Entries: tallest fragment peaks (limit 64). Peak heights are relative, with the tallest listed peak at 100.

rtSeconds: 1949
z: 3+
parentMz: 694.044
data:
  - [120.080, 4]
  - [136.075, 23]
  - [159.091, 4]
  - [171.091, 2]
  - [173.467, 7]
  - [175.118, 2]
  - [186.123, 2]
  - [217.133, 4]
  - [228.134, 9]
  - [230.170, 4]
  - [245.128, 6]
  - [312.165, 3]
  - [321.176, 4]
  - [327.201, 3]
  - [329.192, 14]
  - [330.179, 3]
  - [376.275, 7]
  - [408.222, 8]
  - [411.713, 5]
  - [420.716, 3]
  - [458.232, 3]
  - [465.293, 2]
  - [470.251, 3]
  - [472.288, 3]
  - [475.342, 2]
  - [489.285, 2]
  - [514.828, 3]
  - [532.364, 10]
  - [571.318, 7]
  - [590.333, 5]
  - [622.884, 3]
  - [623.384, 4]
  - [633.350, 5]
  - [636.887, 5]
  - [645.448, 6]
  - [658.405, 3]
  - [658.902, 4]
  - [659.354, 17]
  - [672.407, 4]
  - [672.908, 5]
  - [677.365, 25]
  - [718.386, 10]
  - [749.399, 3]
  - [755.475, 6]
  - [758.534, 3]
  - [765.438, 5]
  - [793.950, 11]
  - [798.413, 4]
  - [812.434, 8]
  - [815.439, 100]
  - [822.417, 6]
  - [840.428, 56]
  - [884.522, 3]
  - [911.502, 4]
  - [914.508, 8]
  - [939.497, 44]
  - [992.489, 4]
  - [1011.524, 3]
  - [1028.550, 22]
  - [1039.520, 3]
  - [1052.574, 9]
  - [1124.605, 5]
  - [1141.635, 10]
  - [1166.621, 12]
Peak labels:
m/z 120.080: immonium F
m/z 136.075: immonium Y
m/z 175.118: y1
m/z 217.133: int. PF-CO
m/z 228.134: int. LN
m/z 230.170: whole tag
m/z 245.128: int. PF
m/z 312.165: y3-NH3
m/z 327.201: int. VLN
m/z 329.192: y3
m/z 408.222: y7++
m/z 458.232: y4
m/z 489.285: b3
m/z 571.318: y5
m/z 590.333: b4
m/z 659.354: b5-H2O
m/z 677.365: b5
m/z 718.386: y6
m/z 798.413: y7-NH3
m/z 812.434: a6
m/z 815.439: y7
m/z 822.417: b6-H2O
m/z 840.428: b6
m/z 911.502: a7
m/z 914.508: y8
m/z 939.497: b7
m/z 1011.524: y9-NH3
m/z 1028.550: y9
m/z 1052.574: b8
m/z 1124.605: y10-NH3
m/z 1141.635: y10
m/z 1166.621: b9
Best candidate: (+229.16)-TGTTSYVLNVPFLEGPR
Match confidence: 99%
PTMs: a TMT 6/10/11-plex tag on the N-terminus; Chemical formula: C92[13C]4H151N22[15N]O28; Calculated monoisotopic mass: 2079.1203 Da; Matched intensity: 76%; Bonds covered: 13 of 16; From protein: Dolichyl-diphosphooligosaccharide--protein glycosyltransferase subunit 1 (CTHT_0057180, G0SCG8); Position in protein: 353-369; Species: Chaetomium thermophilum; Measured neutral mass: 2079.110 Da

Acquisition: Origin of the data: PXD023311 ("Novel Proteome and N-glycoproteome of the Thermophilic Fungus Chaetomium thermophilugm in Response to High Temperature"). Species of origin: Thermochaetoides thermophila. The sample: strain: CGMCC 3.17990; material: mycelium; medium: CCM medium; time: 3 days growth; temperature: 30, 50 and 55 °C mixed in one TMT set; fraction: 3. Cleaved with trypsin. Instrument and fragmentation method: Q Exactive Plus, HCD.